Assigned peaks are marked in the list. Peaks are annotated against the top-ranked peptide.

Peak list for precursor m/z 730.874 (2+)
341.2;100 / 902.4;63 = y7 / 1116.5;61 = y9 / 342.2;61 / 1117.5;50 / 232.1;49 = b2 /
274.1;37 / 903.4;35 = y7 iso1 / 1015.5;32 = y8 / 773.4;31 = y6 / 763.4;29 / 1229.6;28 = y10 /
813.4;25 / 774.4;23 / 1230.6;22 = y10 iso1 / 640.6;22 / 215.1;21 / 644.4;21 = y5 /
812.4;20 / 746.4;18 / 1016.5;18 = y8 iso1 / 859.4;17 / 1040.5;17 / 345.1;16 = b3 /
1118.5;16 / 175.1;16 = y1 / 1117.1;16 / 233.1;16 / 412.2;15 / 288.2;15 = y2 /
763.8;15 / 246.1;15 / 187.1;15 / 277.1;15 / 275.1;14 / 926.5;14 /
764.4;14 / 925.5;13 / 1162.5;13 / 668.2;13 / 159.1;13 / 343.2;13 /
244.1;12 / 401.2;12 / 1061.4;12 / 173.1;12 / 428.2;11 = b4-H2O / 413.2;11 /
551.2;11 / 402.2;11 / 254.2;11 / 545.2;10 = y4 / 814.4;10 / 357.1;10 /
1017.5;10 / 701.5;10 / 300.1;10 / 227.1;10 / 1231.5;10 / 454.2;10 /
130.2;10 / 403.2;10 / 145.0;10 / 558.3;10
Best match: AC(cam)ITLEEVQELR
Estimated probability: 99%
Mods: carbamidomethylation on C2; Chemical formula: C61H105N17O22S; Monoisotopic mass: 1459.7341 Da; Intensity explained: 33%; Bond coverage: 9 of 11; Protein's organism: Trichodesmium erythraeum; Measured neutral mass: 1459.733 Da

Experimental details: Source species: Trichodesmium erythraeum IMS101. Recorded for this sample: strain: IMS101. The protease used was trypsin. Spectra were acquired on Orbitrap Fusion. Low-resolution MS/MS; allow 0.5 m/z on fragment masses.